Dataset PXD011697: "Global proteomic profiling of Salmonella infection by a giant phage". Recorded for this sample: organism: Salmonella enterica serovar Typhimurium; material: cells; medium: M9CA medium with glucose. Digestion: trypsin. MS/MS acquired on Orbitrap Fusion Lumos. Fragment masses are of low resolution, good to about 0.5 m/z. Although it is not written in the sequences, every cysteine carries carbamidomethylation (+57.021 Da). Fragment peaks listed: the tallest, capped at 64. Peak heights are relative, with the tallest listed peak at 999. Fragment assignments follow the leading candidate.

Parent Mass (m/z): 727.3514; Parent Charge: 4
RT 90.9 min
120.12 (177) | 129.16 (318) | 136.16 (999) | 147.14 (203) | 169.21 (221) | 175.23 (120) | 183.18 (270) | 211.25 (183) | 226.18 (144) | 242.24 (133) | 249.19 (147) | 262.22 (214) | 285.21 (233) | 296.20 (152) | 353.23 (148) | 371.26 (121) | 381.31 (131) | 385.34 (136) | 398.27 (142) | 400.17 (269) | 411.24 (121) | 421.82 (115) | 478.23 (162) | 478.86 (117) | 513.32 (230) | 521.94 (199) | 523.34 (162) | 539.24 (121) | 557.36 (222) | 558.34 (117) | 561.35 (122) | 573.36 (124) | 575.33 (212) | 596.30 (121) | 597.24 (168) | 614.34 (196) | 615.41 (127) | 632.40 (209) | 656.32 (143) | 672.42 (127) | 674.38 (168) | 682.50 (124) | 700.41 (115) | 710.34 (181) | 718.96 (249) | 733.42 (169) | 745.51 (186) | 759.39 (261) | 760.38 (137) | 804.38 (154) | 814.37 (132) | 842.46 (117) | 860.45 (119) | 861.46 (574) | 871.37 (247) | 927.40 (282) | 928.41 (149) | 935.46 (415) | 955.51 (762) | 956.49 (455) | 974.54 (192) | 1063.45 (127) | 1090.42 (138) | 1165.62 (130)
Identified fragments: immonium Y (136.16), y9 (955.51), y9 isotope (956.49), b8 (927.40), b3 (400.17), y7 (759.39), b14++ (871.37), b2 (285.21), b4 (513.32), y5 (557.36), immonium F (120.12), y9++ (478.23), b8 isotope (928.41), b9 (1090.42), y7 isotope (760.38), y3 (385.34), y11 (1165.62), y6 (672.42), y1 (175.23)
ID: FHDIPGMEYLCYSQPLPVSDATPLR
Conf.: 0.99
PTMs: only the fixed ones; Molecular formula: C131H196N32O39S2; Monoisotopic mass: 2905.3779 Da; Cleavages seen: 12 of 24; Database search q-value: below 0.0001; Measured neutral mass: 2905.376 Da; Residues the ladder does not order: F1-H2, P5-E8, L10-Q14, P15-L16, P17-V18, A21-T22, P23-L24